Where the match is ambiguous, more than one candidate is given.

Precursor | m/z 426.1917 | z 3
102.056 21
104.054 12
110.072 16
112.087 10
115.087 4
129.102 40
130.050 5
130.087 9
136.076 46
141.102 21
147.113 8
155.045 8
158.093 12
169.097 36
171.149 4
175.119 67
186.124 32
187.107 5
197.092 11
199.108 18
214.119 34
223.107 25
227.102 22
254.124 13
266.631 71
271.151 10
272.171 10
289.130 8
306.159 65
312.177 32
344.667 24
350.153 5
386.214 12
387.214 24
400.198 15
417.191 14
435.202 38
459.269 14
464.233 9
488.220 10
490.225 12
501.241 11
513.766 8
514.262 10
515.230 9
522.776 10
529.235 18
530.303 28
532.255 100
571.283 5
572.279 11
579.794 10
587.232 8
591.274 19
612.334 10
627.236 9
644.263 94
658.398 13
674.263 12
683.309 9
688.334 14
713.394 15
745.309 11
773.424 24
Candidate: NREEDTPEMR [firm, 99%]
Modified residues: none; Monoisotopic mass: 1275.5514 Da; Share of listed intensity explained: 49%; Bond coverage: 8 of 9; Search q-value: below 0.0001; From protein: DNA-binding protein (MXAN_7467, Q1CVK2); Taxon: Myxococcus xanthus; Observed mass: 1275.553 Da; Order taken from the database: N1-R2
Labelled peaks:
102.056 21 E immonium
104.054 12 M immonium
110.072 16 unassigned
112.087 10 R-NH3 immonium
115.087 4 unassigned
129.102 40 unassigned
130.050 5 unassigned
130.087 9 unassigned
136.076 46 unassigned
141.102 21 unassigned
147.113 8 unassigned
155.045 8 unassigned
158.093 12 y1-NH3
169.097 36 unassigned
171.149 4 unassigned
175.119 67 y1
186.124 32 unassigned
187.107 5 unassigned
197.092 11 unassigned
199.108 18 internal TP
214.119 34 unassigned
223.107 25 unassigned
227.102 22 internal PE
254.124 13 b2-NH3
266.631 71 y4++
271.151 10 b2
272.171 10 unassigned
289.130 8 y2-NH3
306.159 65 y2
312.177 32 unassigned
344.667 24 unassigned
350.153 5 unassigned
386.214 12 unassigned
387.214 24 unassigned
400.198 15 b3
417.191 14 y3-H2O
435.202 38 y3
459.269 14 unassigned
464.233 9 unassigned
488.220 10 unassigned
490.225 12 unassigned
501.241 11 a4
513.766 8 unassigned
514.262 10 unassigned
515.230 9 y4-NH3
522.776 10 unassigned
529.235 18 b4
530.303 28 unassigned
532.255 100 y4
571.283 5 unassigned
572.279 11 unassigned
579.794 10 unassigned
587.232 8 unassigned
591.274 19 unassigned
612.334 10 unassigned
627.236 9 b5-NH3
644.263 94 b5
658.398 13 unassigned
674.263 12 unassigned
683.309 9 unassigned
688.334 14 unassigned
713.394 15 unassigned
745.309 11 b6
773.424 24 unassigned

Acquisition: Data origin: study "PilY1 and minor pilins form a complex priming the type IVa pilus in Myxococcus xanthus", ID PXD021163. Derived from Myxococcus xanthus DK 1622. Sample conditions: strain: DK1622 derivative. Enzyme: trypsin. MS used: Q Exactive.